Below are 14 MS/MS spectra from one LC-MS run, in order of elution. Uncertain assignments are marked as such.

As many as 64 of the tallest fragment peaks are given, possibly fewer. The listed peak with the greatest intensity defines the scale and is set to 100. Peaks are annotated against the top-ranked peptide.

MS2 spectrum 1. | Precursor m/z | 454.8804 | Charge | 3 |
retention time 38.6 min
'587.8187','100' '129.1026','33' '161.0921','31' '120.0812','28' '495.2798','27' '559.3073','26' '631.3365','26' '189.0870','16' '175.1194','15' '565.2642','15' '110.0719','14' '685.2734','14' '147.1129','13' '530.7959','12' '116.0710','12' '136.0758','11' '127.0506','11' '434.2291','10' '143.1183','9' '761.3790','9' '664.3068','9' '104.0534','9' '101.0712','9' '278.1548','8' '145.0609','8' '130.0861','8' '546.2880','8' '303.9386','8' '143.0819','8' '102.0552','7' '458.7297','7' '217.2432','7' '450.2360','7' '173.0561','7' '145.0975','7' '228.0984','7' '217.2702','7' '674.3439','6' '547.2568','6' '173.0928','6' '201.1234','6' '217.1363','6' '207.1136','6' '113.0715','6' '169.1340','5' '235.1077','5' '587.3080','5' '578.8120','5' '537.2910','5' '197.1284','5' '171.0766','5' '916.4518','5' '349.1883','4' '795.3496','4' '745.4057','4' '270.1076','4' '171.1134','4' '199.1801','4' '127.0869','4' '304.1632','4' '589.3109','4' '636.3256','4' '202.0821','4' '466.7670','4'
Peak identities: {"imm. E": 102.0552, "imm. M": 104.0534, "y1-H2O+": 129.1026, "y1-NH3+": 130.0861, "a2+": 145.0609, "y1+": 147.1129, "b2+": 173.0561, "y2+": 278.1548, "y3+": 349.1883, "y4+": 450.2360, "y5-H2O+": 547.2568, "y5+": 565.2642, "b7+": 685.2734}
Sequence: GDAS[Dehydrated]KEDIDTAMK
Est. probability: 15%
Next best: GDASKED[Dehydrated]IDTAMK (15%); GDASKE[Dehydrated]DIDTAMK (10%); something else (60%)

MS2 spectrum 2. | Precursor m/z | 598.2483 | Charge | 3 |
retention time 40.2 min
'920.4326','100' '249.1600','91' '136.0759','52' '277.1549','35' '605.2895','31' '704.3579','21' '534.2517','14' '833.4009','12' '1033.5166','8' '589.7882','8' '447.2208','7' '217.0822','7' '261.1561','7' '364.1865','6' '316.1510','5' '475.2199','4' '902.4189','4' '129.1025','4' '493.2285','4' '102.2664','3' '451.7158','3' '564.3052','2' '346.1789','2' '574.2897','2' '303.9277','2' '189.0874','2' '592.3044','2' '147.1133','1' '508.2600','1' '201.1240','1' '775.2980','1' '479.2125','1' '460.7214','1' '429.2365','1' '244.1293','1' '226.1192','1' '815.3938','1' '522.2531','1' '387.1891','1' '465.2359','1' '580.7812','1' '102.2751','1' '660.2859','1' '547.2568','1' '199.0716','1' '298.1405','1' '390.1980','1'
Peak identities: -
Sequence: no confident match

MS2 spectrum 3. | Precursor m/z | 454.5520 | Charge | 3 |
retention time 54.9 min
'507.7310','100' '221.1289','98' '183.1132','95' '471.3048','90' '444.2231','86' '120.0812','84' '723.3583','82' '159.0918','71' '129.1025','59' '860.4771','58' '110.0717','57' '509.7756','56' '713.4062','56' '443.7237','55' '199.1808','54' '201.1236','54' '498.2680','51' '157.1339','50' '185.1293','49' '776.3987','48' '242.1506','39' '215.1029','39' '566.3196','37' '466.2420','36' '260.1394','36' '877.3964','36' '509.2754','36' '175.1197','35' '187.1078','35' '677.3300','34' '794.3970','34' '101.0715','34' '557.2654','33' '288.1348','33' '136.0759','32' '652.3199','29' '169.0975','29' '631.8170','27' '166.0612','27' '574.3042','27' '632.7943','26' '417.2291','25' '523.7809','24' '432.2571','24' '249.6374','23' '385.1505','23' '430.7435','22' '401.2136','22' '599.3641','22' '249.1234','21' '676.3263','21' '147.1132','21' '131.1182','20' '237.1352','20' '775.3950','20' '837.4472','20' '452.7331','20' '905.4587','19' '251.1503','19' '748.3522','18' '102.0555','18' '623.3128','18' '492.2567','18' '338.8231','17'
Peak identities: {"imm. E": 102.0555, "imm. H": 110.0717, "imm. F": 120.0812, "imm. W": 159.0918, "y1+": 175.1197, "a2+": 221.1289, "b2+": 249.1234, "y7+++": 338.8231, "y7++": 507.7310, "y8++": 557.2654, "y5+": 748.3522, "y6+": 877.3964}
Sequence: TFVHEW[Dioxidation]AHFR
Est. probability: 70%
Next best: something else (30%)

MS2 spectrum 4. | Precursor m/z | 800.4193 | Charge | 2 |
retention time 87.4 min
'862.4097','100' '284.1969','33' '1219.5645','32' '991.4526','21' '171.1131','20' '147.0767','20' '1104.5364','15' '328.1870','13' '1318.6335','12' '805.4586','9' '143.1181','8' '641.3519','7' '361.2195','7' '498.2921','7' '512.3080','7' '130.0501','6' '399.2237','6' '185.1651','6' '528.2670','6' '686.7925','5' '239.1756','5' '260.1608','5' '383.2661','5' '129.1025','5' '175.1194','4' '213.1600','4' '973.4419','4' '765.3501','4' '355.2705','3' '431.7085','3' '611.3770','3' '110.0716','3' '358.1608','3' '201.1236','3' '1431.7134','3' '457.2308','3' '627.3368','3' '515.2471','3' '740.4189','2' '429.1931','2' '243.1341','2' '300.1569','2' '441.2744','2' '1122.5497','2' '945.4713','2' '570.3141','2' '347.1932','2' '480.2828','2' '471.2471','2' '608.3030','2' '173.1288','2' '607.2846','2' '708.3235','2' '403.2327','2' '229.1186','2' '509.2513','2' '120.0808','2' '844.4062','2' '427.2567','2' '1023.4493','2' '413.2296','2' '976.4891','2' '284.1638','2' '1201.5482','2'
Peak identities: {"y1-NH3+": 130.0501, "a2+": 143.1181, "y1+": 147.0767, "b2+": 171.1131, "y2-NH3+": 243.1341, "y2+": 260.1608, "y3+": 347.1932, "b5+": 515.2471, "b11-H2O+": 1122.5497}
Sequence: LGTDQPLDQATISLQ
Est. probability: 75%
Next best: something else (25%)

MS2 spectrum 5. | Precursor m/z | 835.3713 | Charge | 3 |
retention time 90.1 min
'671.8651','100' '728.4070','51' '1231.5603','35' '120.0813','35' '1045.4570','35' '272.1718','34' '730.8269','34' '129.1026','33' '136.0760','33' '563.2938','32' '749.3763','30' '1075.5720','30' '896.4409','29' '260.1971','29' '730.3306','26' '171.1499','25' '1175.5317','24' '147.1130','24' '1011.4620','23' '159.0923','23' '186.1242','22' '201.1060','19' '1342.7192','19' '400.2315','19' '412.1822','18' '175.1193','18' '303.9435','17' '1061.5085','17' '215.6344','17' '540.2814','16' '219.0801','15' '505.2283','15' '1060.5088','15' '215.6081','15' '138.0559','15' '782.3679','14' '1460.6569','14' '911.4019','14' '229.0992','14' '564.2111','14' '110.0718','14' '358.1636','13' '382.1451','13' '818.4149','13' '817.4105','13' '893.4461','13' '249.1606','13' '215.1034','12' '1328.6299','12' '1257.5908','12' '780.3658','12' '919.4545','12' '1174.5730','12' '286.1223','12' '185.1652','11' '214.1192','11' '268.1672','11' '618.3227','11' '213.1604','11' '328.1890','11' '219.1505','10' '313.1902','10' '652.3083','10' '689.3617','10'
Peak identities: {"imm. F": 120.0813, "imm. Y": 136.0760, "imm. W": 159.0923, "y1+": 175.1193, "y2+": 272.1718, "internal PMG": 286.1223, "y3+": 400.2315, "internal PGDAA": 412.1822, "y4+": 563.2938, "internal PMGYD": 564.2111, "y11++": 730.3306, "y11++ isotope": 730.8269, "y5+": 749.3763, "y6+": 896.4409, "y7+": 1011.4620, "b10+": 1045.4570, "y9+": 1231.5603}
Sequence: GTW[Dioxidation]EKPGDAAPMGYDFWYQPR
Est. probability: 35%
Next best: something else (65%)

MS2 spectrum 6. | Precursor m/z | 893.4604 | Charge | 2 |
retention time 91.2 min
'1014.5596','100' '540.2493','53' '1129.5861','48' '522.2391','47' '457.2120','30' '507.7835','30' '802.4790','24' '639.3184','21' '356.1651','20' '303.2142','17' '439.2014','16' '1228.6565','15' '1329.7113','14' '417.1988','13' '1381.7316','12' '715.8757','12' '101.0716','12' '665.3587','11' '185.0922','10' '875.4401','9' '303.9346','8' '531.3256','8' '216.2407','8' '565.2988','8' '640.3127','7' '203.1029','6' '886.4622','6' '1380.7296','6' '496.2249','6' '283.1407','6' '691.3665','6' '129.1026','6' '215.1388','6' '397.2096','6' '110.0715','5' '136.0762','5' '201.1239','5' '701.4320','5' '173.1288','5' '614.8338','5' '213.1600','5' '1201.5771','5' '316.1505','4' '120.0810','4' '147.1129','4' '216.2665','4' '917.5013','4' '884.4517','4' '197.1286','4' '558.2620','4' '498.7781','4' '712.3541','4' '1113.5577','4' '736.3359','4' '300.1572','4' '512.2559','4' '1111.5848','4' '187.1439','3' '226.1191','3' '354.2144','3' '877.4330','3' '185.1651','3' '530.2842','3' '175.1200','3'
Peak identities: {"y1-H2O+": 129.1026, "y1+": 147.1129, "internal TV-CO": 173.1288, "internal TT-H2O": 185.0922, "internal VL-CO": 185.1651, "internal LT-CO": 187.1439, "internal LT-H2O": 197.1286, "internal TV": 201.1239, "internal TT": 203.1029, "internal VL": 213.1600, "internal LT": 215.1388, "y2+": 303.2142, "internal TVD": 316.1505, "b3+": 356.1651, "internal TTVD": 417.1988, "b4-H2O+": 439.2014, "b4+": 457.2120, "y9-H2O++": 498.7781, "y9++": 507.7835, "y4+": 531.3256, "b5-H2O+": 540.2493, "b5+": 558.2620, "y10++": 565.2988, "y11++": 614.8338, "b6-H2O+": 639.3184, "y12++": 665.3587, "y6+": 701.4320, "y13++": 715.8757, "y7+": 802.4790, "prec-H2O++": 884.4517, "y8+": 917.5013, "y9+": 1014.5596, "y10-H2O+": 1111.5848, "y10+": 1129.5861, "y11+": 1228.6565, "y12+": 1329.7113}
Sequence: C[Pyro-carbamidomethyl]VLTTVDPDTGIIDRK
Est. probability: 70%
Next best: something else (30%)

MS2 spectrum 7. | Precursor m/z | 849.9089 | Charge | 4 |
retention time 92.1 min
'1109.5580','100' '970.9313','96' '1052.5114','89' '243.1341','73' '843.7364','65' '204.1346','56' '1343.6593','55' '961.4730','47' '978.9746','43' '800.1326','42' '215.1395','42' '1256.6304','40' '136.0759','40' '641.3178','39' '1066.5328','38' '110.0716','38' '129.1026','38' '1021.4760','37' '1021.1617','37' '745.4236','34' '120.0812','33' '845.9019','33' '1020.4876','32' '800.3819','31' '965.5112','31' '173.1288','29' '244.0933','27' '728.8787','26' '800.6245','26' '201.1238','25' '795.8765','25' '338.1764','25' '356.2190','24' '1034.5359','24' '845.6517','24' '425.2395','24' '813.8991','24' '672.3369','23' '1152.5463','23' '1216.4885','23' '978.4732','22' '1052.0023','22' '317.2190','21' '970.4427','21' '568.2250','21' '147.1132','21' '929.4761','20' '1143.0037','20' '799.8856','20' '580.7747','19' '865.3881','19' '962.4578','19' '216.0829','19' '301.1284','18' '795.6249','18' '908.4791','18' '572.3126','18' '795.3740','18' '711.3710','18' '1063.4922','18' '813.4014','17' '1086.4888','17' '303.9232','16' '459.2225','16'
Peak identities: {"imm. H": 110.0716, "imm. F": 120.0812, "y1-H2O+": 129.1026, "imm. Y": 136.0759, "y1+": 147.1132, "a2+": 173.1288, "b2+": 201.1238, "b3+": 338.1764, "y4+": 568.2250, "b12++": 672.3369, "b13++": 728.8787, "prec-NH3++++": 845.6517, "prec-NH3++++ isotope": 845.9019, "y14++": 865.3881, "y16++": 970.9313, "y26+++": 1020.4876, "y19++": 1143.0037, "y10+": 1216.4885, "b22-H2O++": 1256.6304, "b12+": 1343.6593}
Sequence: SLHTLFGDKLC[Carbamidomethyl]AIPNLREN[Deamidated]YGELADC[Carbamidomethyl]C[Carbamidomethyl]TK
Est. probability: 60%
Next best: SLHTLFGDKLC[Carbamidomethyl]AIPN[Deamidated]LRENYGELADC[Carbamidomethyl]C[Carbamidomethyl]TK (20%); something else (20%)

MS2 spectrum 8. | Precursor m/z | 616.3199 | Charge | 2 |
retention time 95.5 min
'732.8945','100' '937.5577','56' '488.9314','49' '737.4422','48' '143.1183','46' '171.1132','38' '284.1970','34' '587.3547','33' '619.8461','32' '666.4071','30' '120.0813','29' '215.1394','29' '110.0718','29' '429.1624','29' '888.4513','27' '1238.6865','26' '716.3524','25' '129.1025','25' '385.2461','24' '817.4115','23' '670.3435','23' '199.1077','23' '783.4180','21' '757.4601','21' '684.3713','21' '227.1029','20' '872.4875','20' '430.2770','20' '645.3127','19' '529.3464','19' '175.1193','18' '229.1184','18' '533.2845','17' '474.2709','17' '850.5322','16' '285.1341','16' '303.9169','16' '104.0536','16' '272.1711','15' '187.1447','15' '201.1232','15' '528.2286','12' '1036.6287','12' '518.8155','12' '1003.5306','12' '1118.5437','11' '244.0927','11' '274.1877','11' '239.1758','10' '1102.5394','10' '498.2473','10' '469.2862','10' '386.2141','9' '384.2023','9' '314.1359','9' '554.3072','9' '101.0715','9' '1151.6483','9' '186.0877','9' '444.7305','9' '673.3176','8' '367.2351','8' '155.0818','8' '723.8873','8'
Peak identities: {"imm. M": 104.0536, "y1+": 175.1193, "a2+": 201.1232, "b2+": 229.1184, "y2+": 274.1877, "y4+": 474.2709, "y5+": 587.3547, "y7+": 757.4601, "y8+": 872.4875, "y9+": 1003.5306, "y10+": 1118.5437}
Sequence: LDMDGIIAEVR
Est. probability: 90%

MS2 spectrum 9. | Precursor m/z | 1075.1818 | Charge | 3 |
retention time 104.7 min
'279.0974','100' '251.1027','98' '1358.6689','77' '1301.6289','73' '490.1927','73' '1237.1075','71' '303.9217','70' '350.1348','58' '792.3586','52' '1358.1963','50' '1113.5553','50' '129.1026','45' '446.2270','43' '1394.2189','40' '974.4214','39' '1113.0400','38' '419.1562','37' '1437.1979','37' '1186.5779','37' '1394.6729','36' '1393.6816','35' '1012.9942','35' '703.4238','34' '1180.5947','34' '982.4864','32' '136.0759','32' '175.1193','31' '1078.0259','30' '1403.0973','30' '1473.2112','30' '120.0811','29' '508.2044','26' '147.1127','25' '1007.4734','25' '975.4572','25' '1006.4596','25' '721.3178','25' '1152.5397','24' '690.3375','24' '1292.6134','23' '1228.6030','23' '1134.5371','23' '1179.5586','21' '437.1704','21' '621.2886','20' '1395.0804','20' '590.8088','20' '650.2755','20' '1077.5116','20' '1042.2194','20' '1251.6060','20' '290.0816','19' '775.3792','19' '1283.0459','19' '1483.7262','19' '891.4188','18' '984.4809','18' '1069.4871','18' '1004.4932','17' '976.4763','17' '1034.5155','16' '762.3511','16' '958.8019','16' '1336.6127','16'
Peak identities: {"imm. F": 120.0811, "imm. Y": 136.0759, "y1+": 175.1193, "a2+": 251.1027, "b2+": 279.0974, "b3+": 350.1348, "b4-H2O+": 419.1562, "b4+": 437.1704, "b5-H2O+": 490.1927, "b5+": 508.2044, "y9++": 590.8088, "b6+": 621.2886, "y11-NH3++": 690.3375, "y5+": 703.4238, "y16++": 984.4809, "y17-NH3++": 1004.4932, "y17++": 1012.9942, "b10+": 1069.4871, "y18++": 1077.5116, "y19++": 1113.0400, "y9+": 1180.5947, "y20++": 1186.5779, "y21-NH3++": 1228.6030, "y21++": 1237.1075, "y22-H2O++": 1292.6134, "y22++": 1301.6289, "y24++": 1393.6816, "y25++": 1437.1979, "y12+": 1483.7262}
Sequence: DYASALETFAEGQKLDSTDTNFDTWIKR selected as M+1
Est. probability: 99%

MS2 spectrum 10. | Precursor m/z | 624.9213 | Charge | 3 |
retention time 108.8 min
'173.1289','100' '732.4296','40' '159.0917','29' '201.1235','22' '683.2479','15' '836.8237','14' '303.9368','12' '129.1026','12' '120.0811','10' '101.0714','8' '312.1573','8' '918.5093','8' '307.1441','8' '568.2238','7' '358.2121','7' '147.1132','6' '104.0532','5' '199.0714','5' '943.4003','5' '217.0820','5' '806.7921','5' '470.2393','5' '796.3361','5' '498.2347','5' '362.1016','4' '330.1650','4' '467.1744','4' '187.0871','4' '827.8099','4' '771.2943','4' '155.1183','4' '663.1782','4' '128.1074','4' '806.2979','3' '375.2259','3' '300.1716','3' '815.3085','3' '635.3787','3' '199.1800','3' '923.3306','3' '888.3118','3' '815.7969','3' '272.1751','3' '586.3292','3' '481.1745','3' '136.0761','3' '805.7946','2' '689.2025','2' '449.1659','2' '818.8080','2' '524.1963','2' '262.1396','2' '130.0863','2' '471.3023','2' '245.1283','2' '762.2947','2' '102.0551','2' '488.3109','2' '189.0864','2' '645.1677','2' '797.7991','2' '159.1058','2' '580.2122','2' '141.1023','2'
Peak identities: {"imm. Q": 101.0714, "imm. M": 104.0532, "imm. F": 120.0811, "y1-H2O+": 129.1026, "y1-NH3+": 130.0863, "y1+": 147.1132, "a2+": 173.1289, "internal DT-CO": 189.0864, "internal DT-H2O": 199.0714, "b2+": 201.1235, "internal DT": 217.0820, "y2+": 307.1441, "internal LDT-H2O": 312.1573, "internal LDT": 330.1650, "y3-H2O+": 449.1659, "y3+": 467.1744, "y4+": 568.2238, "y5+": 683.2479, "y12-H2O++": 762.2947, "y6+": 796.3361, "y13-H2O++": 827.8099, "y13++": 836.8237, "y7+": 943.4003}
Sequence: TVMDDFAQFLDTC[Carbamidomethyl]C[Carbamidomethyl]K plus a sodium ion in place of a proton (+21.982 Da), site not determined
Est. probability: 90%

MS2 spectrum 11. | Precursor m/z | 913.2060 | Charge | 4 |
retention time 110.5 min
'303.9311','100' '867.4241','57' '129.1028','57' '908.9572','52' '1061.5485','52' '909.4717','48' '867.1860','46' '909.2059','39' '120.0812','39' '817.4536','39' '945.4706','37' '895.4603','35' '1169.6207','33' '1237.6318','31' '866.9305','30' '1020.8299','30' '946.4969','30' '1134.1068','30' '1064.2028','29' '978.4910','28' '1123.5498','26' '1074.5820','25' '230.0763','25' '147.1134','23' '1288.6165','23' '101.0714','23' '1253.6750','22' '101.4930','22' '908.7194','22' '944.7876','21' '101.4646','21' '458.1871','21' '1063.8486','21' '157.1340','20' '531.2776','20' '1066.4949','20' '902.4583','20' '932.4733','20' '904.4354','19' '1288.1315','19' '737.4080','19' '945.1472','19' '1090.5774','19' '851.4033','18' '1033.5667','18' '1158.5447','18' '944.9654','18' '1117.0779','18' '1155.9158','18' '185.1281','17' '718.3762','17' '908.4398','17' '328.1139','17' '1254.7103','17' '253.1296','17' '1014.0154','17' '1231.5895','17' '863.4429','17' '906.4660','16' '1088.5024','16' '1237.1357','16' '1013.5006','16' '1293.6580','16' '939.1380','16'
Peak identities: {"imm. Q": 101.0714, "imm. F": 120.0812, "y1-H2O+": 129.1028, "y1+": 147.1134, "a2+": 157.1340, "b2+": 185.1281, "b6+": 718.3762, "y13++": 737.4080, "b7+": 817.4536, "y23+++": 863.4429, "y30++++": 866.9305, "y30++++ isotope": 867.1860, "y24+++": 906.4660, "prec-NH3++++": 908.7194, "y16++": 909.4717, "b8+": 932.4733, "b25+++": 944.7876, "y8+": 946.4969, "y27+++": 1020.8299, "y9+": 1074.5820, "b19++": 1088.5024, "b21-H2O++": 1158.5447, "b22++": 1231.5895, "b23++": 1288.1315}
Sequence: ALFEKEVDELSQSFHATQDSAQLKEGLQQLMK selected as M+1
Est. probability: 30%
Next best: ALFEKEVDELSQSFHATQ[Deamidated]DSAQLKEGLQQLMK (25%); ALFEKEVDELSQ[Deamidated]SFHATQDSAQLKEGLQQLMK (15%); ALFEKEVDELSQSFHATQDSAQ[Deamidated]LKEGLQQLMK (5%); something else (25%)

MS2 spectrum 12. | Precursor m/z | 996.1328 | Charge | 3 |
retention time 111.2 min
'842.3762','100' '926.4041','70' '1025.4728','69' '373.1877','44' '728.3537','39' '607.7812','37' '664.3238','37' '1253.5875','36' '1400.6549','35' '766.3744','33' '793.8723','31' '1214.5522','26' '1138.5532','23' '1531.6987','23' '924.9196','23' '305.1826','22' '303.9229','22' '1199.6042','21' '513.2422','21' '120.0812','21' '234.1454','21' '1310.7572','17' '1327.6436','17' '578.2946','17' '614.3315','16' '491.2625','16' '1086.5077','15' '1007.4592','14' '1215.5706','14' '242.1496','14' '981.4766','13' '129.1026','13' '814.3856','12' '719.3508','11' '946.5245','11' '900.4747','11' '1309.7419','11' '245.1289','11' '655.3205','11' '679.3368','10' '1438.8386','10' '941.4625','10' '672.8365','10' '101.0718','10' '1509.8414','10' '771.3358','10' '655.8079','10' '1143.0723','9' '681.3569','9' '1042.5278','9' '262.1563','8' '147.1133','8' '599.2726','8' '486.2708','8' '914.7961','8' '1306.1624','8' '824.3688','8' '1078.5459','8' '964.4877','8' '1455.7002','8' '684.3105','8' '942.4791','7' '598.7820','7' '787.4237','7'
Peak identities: {"imm. Q": 101.0718, "imm. F": 120.0812, "y1-H2O+": 129.1026, "y1+": 147.1133, "y2+": 234.1454, "internal QL": 242.1496, "internal PF": 245.1289, "y3+": 305.1826, "internal PFQ": 373.1877, "internal PFQL": 486.2708, "y4+": 491.2625, "b5+": 513.2422, "y5+": 578.2946, "b12-H2O++": 598.7820, "b12-NH3++": 599.2726, "b12++": 607.7812, "internal PFQLQ": 614.3315, "b13-H2O++": 655.3205, "b13-NH3++": 655.8079, "b13++": 664.3238, "y6+": 679.3368, "b7+": 684.3105, "b14-H2O++": 719.3508, "b14++": 728.3537, "y7+": 766.3744, "b8+": 771.3358, "b15++": 793.8723, "a9+": 814.3856, "b9-H2O+": 824.3688, "b9+": 842.3762, "b17++": 924.9196, "y8+": 926.4041, "y9-H2O+": 1007.4592, "y9+": 1025.4728, "b11+": 1086.5077, "y10+": 1138.5532, "b12+": 1214.5522, "y11+": 1253.5875, "b13+": 1327.6436, "y12+": 1400.6549, "b14+": 1455.7002, "y13+": 1531.6987}
Sequence: SRGPN[Deamidated]GNSAPFQLQMFDIVC[Carbamidomethyl]STSWASK
Est. probability: 85%
Next best: something else (15%)

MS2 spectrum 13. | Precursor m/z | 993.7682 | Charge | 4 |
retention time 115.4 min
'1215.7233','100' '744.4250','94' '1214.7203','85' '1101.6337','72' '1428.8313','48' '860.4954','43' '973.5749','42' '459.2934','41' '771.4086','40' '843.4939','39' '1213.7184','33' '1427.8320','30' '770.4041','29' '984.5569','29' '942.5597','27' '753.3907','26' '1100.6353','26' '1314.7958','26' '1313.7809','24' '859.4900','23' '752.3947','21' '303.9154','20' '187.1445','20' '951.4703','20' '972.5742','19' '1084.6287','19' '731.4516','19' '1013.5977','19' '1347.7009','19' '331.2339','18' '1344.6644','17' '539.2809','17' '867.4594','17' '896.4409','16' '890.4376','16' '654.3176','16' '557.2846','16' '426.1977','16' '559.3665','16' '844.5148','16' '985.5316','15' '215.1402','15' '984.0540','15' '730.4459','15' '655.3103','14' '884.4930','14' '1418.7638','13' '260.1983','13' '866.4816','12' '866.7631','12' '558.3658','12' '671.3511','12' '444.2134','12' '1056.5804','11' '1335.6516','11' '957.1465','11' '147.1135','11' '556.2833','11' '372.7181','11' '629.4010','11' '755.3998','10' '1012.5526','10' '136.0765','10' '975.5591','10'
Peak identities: {"imm. Y": 136.0765, "y1+": 147.1135, "y2+": 260.1983, "y7++": 372.7181, "b5-NH3+": 556.2833, "b5-NH3+ isotope": 557.2846, "y7+": 744.4250, "y8+": 843.4939, "b24+++": 896.4409, "y9+": 942.5597, "y10+": 1013.5977, "y20++": 1056.5804, "y11+": 1084.6287, "b24-NH3++": 1335.6516}
Sequence: QMVTLEVLSYHASAAEEETRELQALSAAVVPSAQTLK selected as M+1
Est. probability: 70%
Next best: Q[Deamidated]MVTLEVLSYHASAAEEETRELQALSAAVVPSAQTLK (20%)

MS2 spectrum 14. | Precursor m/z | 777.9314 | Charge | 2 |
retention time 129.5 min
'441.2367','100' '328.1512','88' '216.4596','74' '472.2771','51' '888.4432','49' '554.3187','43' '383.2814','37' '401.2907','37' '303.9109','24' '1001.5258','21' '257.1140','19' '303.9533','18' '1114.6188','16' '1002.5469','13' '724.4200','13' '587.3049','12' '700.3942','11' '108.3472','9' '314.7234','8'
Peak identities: {"b2+": 257.1140, "b3+": 328.1512, "b4+": 441.2367, "y4+": 472.2771, "b5+": 554.3187, "y5+": 587.3049, "y6+": 700.3942, "b7+": 724.4200, "y8+": 888.4432, "y9+": 1001.5258, "y10+": 1114.6188}
Sequence: [Formyl]-DLAILLGMLDPVEK
Est. probability: 90%

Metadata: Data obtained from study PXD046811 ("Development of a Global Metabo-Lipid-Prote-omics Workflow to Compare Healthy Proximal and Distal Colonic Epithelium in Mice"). The sample was taken from Mus musculus. The digest was prepared with trypsin. Instrument: Q Exactive HF-X (fragmentation by HCD).